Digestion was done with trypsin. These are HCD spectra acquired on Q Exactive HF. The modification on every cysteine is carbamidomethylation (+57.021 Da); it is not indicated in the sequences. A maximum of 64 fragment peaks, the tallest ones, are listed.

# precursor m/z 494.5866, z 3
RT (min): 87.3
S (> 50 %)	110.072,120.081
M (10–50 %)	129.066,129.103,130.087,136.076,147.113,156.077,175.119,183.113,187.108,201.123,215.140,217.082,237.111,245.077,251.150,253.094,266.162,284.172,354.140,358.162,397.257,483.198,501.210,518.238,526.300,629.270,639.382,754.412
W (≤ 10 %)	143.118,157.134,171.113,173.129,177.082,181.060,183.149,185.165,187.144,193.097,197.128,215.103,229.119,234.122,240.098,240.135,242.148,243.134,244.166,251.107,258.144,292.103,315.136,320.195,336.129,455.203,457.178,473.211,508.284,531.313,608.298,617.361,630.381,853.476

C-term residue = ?
K, lysine.

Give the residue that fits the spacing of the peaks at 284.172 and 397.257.
Here the gap is 113.085, a match for leucine or isoleucine (L/I) with its residue mass of 113.084.

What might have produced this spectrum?
HDTFQVDLELHK
Estimated probability: 0.99

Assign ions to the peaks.
- y(1) +K, 147.113
- y(2) +H, 284.172
- y(3) +L, 397.257
- y(4) +E, 526.300
- y(5) +L, 639.382
- y(5)++, 320.195
- y(6) +D, 754.412
- y(7) +V, 853.476
- b(2) +HD, 253.094
- b(3) +T, 354.140
- b(4) +F, 501.210
- b(4)++, 251.107
- b(5) +Q, 629.270
- b(5)++, 315.136
- y(1)-H2O, 129.103
- y(1)-NH3, 130.087
- y(2)-H2O, 266.162
- y(4)-H2O, 508.284
- b(3)-H2O, 336.129
- b(4)-H2O, 483.198
- a(4), 473.211
- internal-VD-CO, 187.108
- internal-DL-CO, 201.123
- internal-VD, 215.103
- internal-LE-CO, 215.140
- internal-DT, 217.082
- internal-DL, 229.119
- internal-LE, 243.134
- internal-LH, 251.150
- internal-DLE, 358.162
- imm H, 110.072
- imm F, 120.081

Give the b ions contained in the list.
b2, b3, b4 and b5.

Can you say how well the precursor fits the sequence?
theoretical_mz=494.5843; error=+4.7 ppm.

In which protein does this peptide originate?
Spectrin alpha chain (spc-1, Q21408, Caenorhabditis elegans), residues 1877 to 1888.

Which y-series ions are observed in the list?
y1, y2, y3, y4, y5, y6 and y7.